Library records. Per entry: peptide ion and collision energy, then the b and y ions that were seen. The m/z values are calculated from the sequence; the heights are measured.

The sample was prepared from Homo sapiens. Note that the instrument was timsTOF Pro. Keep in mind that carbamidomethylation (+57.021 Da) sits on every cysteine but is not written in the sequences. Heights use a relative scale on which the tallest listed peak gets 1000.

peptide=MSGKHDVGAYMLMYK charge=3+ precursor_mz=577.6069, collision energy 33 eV
m_z:310.176 I:424 annotation:y2
m_z:441.217 I:286 annotation:y3
m_z:523.740 I:515 annotation:b10++
m_z:656.282 I:1000 annotation:b6
m_z:664.312 I:322 annotation:y11++
m_z:728.360 I:383 annotation:y12++
m_z:800.387 I:383 annotation:y14++
m_z:848.404 I:357 annotation:y6
m_z:883.409 I:291 annotation:b9
m_z:1046.472 I:377 annotation:b10
m_z:1190.558 I:46 annotation:y10

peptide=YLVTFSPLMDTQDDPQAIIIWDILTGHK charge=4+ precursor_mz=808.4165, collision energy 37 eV
m_z:376.223 I:753 annotation:b3
m_z:442.241 I:677 annotation:y4
m_z:477.271 I:731 annotation:b4
m_z:555.325 I:624 annotation:y5
m_z:668.409 I:613 annotation:y6
m_z:711.371 I:688 annotation:b6
m_z:783.436 I:656 annotation:y7
m_z:921.508 I:774 annotation:b8
m_z:969.515 I:333 annotation:y8
m_z:1082.599 I:495 annotation:y9
m_z:1155.575 I:1000 annotation:y20++
m_z:1195.683 I:602 annotation:y10
m_z:1268.623 I:581 annotation:b11

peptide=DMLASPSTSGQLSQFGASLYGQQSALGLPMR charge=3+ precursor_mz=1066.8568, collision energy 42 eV
m_z:360.159 I:1000 annotation:b3
m_z:403.212 I:582 annotation:y3
m_z:431.196 I:624 annotation:b4
m_z:516.296 I:447 annotation:y4
m_z:573.318 I:503 annotation:y5
m_z:660.840 I:922 annotation:y12++
m_z:686.402 I:440 annotation:y6
m_z:702.313 I:248 annotation:b7
m_z:757.439 I:532 annotation:y7
m_z:796.417 I:411 annotation:y15++
m_z:972.530 I:418 annotation:y9
m_z:1155.089 I:447 annotation:y22++
m_z:1157.609 I:426 annotation:y11
m_z:1198.605 I:503 annotation:y23++
m_z:1420.206 I:503 annotation:y28++

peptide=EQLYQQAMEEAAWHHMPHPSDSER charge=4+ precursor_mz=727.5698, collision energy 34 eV
m_z:258.108 I:1000 annotation:b2
m_z:371.193 I:467 annotation:b3
m_z:534.256 I:803 annotation:b4
m_z:593.253 I:434 annotation:y5
m_z:596.762 I:862 annotation:y10++
m_z:690.305 I:335 annotation:y6
m_z:829.368 I:829 annotation:y14++
m_z:924.417 I:204 annotation:y8
m_z:958.411 I:612 annotation:y16++
m_z:992.451 I:546 annotation:b8
m_z:1023.931 I:506 annotation:y17++
m_z:1040.954 I:724 annotation:b17++
m_z:1059.449 I:204 annotation:y18++
m_z:1123.479 I:520 annotation:y19++